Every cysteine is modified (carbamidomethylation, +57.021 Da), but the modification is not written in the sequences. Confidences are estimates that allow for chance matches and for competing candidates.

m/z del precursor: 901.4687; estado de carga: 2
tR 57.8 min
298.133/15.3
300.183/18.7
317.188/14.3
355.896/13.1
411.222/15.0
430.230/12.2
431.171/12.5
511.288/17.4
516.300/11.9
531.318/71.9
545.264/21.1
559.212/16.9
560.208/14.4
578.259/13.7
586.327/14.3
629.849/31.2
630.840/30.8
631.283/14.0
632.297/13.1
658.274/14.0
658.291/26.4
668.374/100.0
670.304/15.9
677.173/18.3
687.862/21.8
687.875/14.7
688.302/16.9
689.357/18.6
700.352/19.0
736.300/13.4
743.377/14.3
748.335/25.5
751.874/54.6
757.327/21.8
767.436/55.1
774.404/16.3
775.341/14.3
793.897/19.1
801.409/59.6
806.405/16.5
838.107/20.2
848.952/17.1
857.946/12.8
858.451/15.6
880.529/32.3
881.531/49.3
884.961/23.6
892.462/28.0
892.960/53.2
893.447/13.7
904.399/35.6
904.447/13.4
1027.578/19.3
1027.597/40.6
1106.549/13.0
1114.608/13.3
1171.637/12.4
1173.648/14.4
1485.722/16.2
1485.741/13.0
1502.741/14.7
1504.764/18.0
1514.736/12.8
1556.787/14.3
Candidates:
- SLVEDSGSFLVHTLAAR	firm
Mods: none | Chemical formula: C79H128N22O26 | Monoisotopic mass: 1800.9370 Da | Precursor error: -7.9 ppm | Explained intensity: 59% | Bond coverage: 13 of 16 | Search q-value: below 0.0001 | Residues whose order the peaks leave open: E4-D5, T13-L14, A16-R17
Identified fragments:
300.183  b3
317.188  y3
411.222  b4-18
431.171  VEDS internal
531.318  y5
586.327  y11^2
629.849  y12^2
631.283  b6
668.374  y6
670.304  b7-18
688.302  b7
743.377  b14^2
751.874  y14^2
757.327  b8-18
767.436  y7
775.341  b8
801.409  y15^2
848.952  y16-18^2
857.946  y16^2
858.451  y16^2 13C
880.529  y8
892.462  parent-18^2
892.960  parent-17^2
904.399  b9-18
1027.597  y9
1114.608  y10
1171.637  y11
1485.722  y14-17
1485.741  b14
1502.741  y14
1556.787  b15

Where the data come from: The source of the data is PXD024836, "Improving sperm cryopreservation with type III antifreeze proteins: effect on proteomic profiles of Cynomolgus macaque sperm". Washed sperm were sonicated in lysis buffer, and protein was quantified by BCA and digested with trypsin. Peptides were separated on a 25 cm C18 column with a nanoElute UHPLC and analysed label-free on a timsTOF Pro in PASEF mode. Conditions of this sample: organism: Macaca fascicularis; material: sperm. The digesting enzyme was trypsin. MS/MS acquired on timsTOF Pro.